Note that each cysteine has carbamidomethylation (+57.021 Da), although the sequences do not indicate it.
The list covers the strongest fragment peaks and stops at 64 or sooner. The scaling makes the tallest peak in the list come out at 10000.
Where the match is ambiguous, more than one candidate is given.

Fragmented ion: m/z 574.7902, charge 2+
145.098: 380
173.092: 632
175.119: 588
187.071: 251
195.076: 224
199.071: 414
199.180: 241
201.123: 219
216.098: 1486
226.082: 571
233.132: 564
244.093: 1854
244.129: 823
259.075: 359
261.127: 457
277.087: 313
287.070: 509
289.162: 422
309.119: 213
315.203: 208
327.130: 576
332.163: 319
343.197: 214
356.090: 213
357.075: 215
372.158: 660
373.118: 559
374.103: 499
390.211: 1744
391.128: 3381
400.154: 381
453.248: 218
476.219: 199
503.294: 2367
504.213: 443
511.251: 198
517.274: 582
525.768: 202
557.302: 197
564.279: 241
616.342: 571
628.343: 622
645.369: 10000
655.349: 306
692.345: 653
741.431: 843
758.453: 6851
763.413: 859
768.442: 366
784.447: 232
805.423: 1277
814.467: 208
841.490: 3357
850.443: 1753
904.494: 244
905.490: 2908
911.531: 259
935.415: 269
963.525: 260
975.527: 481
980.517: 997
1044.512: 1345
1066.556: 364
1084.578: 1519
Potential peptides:
- NEM[Oxidation]LAAITNR, 0.50
- NEM[Oxidation]LAALTNR, 0.50
Annotated peaks (top candidate):
* 175.119 = y1 +R
* 289.162 = y2 +N
* 390.211 = y3 +T
* 503.294 = y4 +I
* 645.369 = y6 +AA
* 758.453 = y7 +L
* 905.490 = y8 +M[Oxidation]
* 453.248 = y8²⁺
* 244.093 = b2 +NE
* 391.128 = b3 +M[Oxidation]
* 504.213 = b4 +L
* 557.302 = y5-NH3
* 628.343 = y6-NH3
* 741.431 = y7-NH3
* 841.490 = y8-CH4SO
* 226.082 = b2-H2O
* 327.130 = b3-CH4SO
* 373.118 = b3-H2O
* 374.103 = b3-NH3
* 511.251 = b5-CH4SO
* 216.098 = a2
* 476.219 = a4
* 233.132 = int. M[Oxidation]L-CO
* 259.075 = int. EM[Oxidation]-H2O
* 261.127 = int. M[Oxidation]L
* 277.087 = int. EM[Oxidation]
* 332.163 = int. M[Oxidation]LA

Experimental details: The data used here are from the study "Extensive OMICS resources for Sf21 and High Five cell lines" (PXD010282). Species in the dataset: Spodoptera frugiperda and Trichoplusia ni. Cleavage enzyme: trypsin. Processing: isotope clusters collapsed and converted to charge 1; other peaks left as measured.